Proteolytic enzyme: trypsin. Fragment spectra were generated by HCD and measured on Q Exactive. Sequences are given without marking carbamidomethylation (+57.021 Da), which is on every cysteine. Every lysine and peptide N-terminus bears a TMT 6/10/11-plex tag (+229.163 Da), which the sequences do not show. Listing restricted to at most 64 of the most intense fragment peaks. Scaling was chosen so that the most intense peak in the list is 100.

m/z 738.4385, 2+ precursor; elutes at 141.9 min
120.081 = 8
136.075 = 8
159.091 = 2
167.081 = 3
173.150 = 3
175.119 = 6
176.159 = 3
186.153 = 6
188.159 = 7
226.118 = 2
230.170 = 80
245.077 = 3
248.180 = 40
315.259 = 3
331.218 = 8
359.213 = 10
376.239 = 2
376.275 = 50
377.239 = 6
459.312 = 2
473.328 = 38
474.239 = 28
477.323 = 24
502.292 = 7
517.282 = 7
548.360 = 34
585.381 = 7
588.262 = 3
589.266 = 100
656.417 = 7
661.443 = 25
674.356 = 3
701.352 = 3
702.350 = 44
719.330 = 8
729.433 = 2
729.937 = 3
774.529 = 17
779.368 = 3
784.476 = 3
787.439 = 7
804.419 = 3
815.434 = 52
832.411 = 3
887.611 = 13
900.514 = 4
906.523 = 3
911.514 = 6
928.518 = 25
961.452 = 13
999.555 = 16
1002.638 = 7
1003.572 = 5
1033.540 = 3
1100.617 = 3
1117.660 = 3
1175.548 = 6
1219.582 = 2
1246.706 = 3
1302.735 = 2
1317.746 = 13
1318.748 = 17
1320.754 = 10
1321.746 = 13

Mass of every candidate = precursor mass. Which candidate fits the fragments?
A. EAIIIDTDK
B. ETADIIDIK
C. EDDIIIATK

C.

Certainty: 0.99
Peak annotations:
* 589.266 = b3
* 230.170 = whole tag
* 815.434 = b5
* 376.275 = y1
* 702.350 = b4
* 548.360 = y3
* 474.239 = b2
* 928.518 = b6
* 661.443 = y4
* 477.323 = y2
* 774.529 = y5
* 999.555 = b7
* 887.611 = y6
* 359.213 = b1
* 331.218 = a1
* 1002.638 = y7
* 787.439 = a5
* 1117.660 = y8
* 674.356 = a4
* 729.937 = p-H2O^2+ isotope
* 459.312 = y2-H2O
* 729.433 = p-H2O^2+